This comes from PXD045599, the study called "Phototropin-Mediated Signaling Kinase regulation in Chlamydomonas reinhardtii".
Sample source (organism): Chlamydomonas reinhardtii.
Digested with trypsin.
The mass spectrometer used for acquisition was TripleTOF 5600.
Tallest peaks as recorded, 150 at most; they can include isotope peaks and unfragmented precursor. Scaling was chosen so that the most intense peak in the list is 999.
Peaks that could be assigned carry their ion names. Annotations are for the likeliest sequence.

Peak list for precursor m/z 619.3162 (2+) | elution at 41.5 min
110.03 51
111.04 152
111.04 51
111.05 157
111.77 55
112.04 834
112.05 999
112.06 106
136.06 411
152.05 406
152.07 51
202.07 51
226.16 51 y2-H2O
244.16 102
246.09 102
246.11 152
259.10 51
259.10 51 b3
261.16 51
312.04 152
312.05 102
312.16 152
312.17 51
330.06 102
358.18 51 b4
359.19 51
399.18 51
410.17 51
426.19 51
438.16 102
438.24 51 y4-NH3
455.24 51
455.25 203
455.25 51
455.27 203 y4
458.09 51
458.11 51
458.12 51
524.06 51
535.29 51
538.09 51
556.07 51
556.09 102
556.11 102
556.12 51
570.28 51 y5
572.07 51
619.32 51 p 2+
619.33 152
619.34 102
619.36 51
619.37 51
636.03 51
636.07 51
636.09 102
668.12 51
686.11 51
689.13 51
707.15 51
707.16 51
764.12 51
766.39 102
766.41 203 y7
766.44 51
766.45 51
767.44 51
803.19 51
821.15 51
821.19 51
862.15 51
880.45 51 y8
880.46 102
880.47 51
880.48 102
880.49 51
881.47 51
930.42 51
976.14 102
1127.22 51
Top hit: SNGVNPVDPNPK (fairly high, 90%)
Mods: none
Elemental formula: C52H84N16O19
Theoretical neutral mass: 1236.6099 Da
Precursor error: +6.4 ppm
Backbone bonds with an ion: 5 of 11
Protein match: Uncharacterized protein (CHLRE_02g111450v5, A8I382)
Location: 111-122
Taxon: Chlamydomonas reinhardtii
Measured neutral mass: 1236.618 Da
Order taken from the database: S1-G3, P6-V7, P9-K12